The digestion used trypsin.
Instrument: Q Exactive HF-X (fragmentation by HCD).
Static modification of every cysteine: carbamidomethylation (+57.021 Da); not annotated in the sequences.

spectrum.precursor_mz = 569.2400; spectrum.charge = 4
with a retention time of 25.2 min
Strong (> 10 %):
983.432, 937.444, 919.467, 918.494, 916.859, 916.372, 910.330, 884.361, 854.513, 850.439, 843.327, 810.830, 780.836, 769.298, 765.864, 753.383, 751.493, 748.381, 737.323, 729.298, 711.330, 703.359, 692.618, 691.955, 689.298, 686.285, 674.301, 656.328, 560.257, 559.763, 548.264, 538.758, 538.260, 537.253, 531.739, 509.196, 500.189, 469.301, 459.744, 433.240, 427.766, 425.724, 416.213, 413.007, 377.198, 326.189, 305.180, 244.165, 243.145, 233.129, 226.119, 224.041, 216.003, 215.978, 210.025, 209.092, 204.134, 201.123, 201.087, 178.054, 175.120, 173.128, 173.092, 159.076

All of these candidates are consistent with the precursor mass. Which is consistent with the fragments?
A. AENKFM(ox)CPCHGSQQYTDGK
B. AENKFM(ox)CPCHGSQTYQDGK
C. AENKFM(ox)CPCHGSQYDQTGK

C, AENKFM(ox)CPCHGSQYDQTGK. Series b and y, matched ions: 9 for A, 9 for B and 12 for C.

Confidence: almost certain
Peak assignments:
a2	173.092
b2	201.087
y2	204.134
y3	305.180
y4-NH3	416.213
y4	433.240
y5	548.264
y12++	689.298
y17+++	691.955
y6	711.330
b6	737.323
y13++	769.298
y15-CH4SO++	884.361
y15++	916.372
y9	983.432